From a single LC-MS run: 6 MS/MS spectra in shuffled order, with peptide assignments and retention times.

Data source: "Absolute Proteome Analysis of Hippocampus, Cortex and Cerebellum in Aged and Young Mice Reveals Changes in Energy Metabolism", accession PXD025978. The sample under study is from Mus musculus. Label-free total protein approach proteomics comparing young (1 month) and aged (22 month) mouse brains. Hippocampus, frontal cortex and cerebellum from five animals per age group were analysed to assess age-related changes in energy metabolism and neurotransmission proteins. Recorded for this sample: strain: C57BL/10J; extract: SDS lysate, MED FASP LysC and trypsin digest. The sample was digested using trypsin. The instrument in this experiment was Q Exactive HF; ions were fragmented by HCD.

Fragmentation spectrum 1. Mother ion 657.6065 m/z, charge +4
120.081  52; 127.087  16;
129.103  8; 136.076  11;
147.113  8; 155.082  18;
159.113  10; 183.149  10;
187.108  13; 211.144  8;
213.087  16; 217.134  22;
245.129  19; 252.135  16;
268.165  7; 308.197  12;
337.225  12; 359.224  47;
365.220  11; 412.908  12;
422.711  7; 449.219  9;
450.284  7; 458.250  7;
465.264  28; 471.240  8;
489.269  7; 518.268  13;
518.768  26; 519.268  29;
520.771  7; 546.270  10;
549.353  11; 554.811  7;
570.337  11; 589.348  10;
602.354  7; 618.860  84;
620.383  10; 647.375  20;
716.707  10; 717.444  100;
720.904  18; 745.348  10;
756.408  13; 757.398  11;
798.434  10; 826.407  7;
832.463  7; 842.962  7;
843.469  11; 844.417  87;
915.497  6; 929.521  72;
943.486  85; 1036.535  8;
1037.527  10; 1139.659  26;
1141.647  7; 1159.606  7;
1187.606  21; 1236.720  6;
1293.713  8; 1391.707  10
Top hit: VSVTARDDVPFFGPPLPDPAVFRK (0.99)
Fragment annotation:
120.081 → Imm-F
127.087 → internal GP-CO
129.103 → y1-H2O
147.113 → y1
155.082 → internal GP
159.113 → a2
183.149 → internal PL-CO
187.108 → b2
211.144 → internal PL
213.087 → internal PD
217.134 → y3-NH3++
245.129 → internal PF
252.135 → internal GPP
268.165 → b3-H2O
308.197 → internal PPL
359.224 → y6++
365.220 → internal GPPL
412.908 → y11+++
422.711 → b8++
449.219 → internal PFFG
450.284 → y3
465.264 → y8++
520.771 → b10++
546.270 → internal PFFGP
549.353 → y4
570.337 → y10++
618.860 → y11++
620.383 → y5
647.375 → y12++
717.444 → y6
720.904 → y13++
826.407 → b8-H2O
832.463 → y7
842.962 → y15++
843.469 → y15++ isotope
844.417 → b8
929.521 → y8
943.486 → b9
1139.659 → y10
1159.606 → a11
1187.606 → b11
1236.720 → y11
1391.707 → b13
tR = 101.1 min

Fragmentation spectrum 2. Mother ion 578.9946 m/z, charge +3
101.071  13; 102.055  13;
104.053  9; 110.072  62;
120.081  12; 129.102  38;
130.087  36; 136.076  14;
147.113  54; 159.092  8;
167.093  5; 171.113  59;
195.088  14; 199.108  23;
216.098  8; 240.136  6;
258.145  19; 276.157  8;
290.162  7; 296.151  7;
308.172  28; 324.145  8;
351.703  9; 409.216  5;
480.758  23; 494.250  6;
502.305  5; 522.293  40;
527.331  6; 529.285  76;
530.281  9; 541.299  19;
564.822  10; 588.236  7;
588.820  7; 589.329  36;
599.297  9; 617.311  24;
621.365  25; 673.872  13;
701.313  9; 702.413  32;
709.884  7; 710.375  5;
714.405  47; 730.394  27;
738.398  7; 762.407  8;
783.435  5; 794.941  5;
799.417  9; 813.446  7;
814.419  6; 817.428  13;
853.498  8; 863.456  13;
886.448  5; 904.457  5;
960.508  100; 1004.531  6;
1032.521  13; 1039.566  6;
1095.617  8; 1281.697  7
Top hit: LGHWLAVRIGNELEK (0.99)
Fragment annotation:
102.055 → Imm-E
110.072 → Imm-H
129.102 → y1-H2O
130.087 → y1-NH3
147.113 → y1
159.092 → Imm-W
171.113 → b2
258.145 → y2-H2O
276.157 → y2
290.162 → b3-H2O
308.172 → b3
494.250 → b4
522.293 → y13+++
541.299 → y14+++
564.822 → y10++
589.329 → b5-H2O
621.365 → y11++
673.872 → b12++
714.405 → y12++
794.941 → b14++
tR = 71.3 min

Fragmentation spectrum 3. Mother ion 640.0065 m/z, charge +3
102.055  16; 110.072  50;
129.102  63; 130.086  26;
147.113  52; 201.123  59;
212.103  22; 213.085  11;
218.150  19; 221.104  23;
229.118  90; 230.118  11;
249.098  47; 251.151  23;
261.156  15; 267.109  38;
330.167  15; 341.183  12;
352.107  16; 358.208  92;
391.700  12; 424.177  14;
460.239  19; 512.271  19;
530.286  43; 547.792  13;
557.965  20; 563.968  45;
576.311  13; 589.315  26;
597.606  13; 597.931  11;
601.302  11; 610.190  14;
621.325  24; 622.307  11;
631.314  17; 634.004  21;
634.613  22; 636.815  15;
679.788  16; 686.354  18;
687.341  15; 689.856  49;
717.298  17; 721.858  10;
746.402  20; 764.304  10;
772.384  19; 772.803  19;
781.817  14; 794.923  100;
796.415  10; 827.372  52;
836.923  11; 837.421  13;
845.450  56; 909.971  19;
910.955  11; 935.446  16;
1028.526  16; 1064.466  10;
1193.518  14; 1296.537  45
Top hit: VETPLHMAARAGHTEVAK (0.99)
Fragment annotation:
102.055 → Imm-E
110.072 → Imm-H
129.102 → y1-H2O
130.086 → y1-NH3
147.113 → y1
201.123 → a2
218.150 → y2
229.118 → b2
251.151 → internal LH
330.167 → b3
530.286 → y5-NH3
563.968 → y16+++
589.315 → b11++
621.325 → y12++
634.004 → precursor-H2O+++
686.354 → b13++
689.856 → y13++
746.402 → y14++
794.923 → y15++
845.450 → y16++
909.971 → y17++
tR = 41.8 min

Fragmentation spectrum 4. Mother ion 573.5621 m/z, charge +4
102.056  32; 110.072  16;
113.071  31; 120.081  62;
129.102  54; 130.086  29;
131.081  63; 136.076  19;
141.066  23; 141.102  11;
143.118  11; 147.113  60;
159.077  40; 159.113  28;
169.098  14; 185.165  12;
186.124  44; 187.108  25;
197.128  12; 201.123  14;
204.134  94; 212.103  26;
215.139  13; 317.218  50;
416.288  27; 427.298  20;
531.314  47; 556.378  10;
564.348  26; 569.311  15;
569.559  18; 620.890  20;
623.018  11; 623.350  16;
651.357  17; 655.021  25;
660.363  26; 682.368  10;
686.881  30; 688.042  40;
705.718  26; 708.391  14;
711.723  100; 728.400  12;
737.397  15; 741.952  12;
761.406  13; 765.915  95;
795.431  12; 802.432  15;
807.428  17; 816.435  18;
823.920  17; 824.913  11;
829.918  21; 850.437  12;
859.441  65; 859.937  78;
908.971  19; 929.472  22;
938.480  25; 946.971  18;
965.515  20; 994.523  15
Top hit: GTAVAICRRLGIFGDTEDVLGK (0.98)
Fragment annotation:
102.056 → Imm-E
120.081 → Imm-F
129.102 → y1-H2O
130.086 → y1-NH3
131.081 → a2
141.066 → b2-H2O
147.113 → y1
159.077 → b2
159.113 → y3++
186.124 → y2-H2O
187.108 → y2-NH3
204.134 → y2
212.103 → b3-H2O
317.218 → y3
416.288 → y4
531.314 → y5
655.021 → y18+++
660.363 → y6
688.042 → y19+++
711.723 → y20+++
761.406 → y7
765.915 → b15++
807.428 → b16-H2O++
816.435 → b16++
929.472 → b18-H2O++
938.480 → b18++
tR = 91.2 min

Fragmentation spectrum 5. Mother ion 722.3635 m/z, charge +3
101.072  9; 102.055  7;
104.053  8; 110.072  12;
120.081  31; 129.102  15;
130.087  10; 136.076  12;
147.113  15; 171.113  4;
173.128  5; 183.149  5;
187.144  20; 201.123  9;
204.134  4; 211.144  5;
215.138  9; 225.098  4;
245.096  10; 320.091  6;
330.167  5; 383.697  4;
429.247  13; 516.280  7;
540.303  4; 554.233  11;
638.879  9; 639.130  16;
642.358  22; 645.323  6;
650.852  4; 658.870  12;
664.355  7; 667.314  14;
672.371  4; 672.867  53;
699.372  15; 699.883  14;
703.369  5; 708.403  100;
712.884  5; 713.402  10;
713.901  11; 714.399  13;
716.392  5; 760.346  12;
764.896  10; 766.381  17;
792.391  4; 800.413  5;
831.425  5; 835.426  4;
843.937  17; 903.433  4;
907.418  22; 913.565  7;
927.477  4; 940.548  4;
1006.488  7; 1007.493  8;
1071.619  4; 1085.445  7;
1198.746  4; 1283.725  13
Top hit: TLDPLYQQSLVFDESPQGK (0.99)
Fragment annotation:
101.072 → Imm-Q
102.055 → Imm-E
120.081 → Imm-F
129.102 → y1-H2O
130.087 → y1-NH3
136.076 → Imm-Y
147.113 → y1
187.144 → a2
204.134 → y2
215.138 → b2
330.167 → b3
429.247 → y4
516.280 → y5
540.303 → b5
645.323 → y6
703.369 → b6
760.346 → y7
831.425 → b7
907.418 → y8
1006.488 → y9
1007.493 → y9 isotope
tR = 94.2 min

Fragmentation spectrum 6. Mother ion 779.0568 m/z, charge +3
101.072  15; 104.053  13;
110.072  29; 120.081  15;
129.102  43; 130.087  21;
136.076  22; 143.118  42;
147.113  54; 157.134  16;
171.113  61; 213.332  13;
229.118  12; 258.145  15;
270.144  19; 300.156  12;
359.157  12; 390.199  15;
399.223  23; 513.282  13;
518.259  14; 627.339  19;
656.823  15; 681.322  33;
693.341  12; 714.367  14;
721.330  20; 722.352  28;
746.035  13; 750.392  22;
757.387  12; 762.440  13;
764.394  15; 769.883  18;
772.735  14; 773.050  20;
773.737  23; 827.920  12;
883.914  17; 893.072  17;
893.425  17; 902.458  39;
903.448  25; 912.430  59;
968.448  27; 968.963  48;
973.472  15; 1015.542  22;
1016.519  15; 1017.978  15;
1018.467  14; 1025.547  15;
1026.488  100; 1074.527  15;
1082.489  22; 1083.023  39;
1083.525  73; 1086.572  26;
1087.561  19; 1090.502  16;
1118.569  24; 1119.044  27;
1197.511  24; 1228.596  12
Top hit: VAIDLGYRHIDCAQVYQNEK (0.99)
Fragment annotation:
101.072 → Imm-Q
110.072 → Imm-H
129.102 → y1-H2O
130.087 → y1-NH3
136.076 → Imm-Y
143.118 → a2
147.113 → y1
171.113 → b2
229.118 → internal ID
258.145 → y2-H2O
300.156 → internal AID
390.199 → y3
399.223 → b4
513.282 → b9++
518.259 → y4
627.339 → b11++
681.322 → y5
714.367 → b13++
722.352 → y18+++
746.035 → y19+++
769.883 → b14-NH3++
773.050 → precursor-H2O+++
827.920 → b15++
883.914 → y14++
912.430 → y15++
968.963 → y16++
973.472 → b17++
1017.978 → y17-NH3++
1025.547 → b9
1026.488 → y17++
1074.527 → y18-NH3++
1082.489 → y9
1083.023 → y18++
1083.525 → y18++ isotope
1197.511 → y10
tR = 70.4 min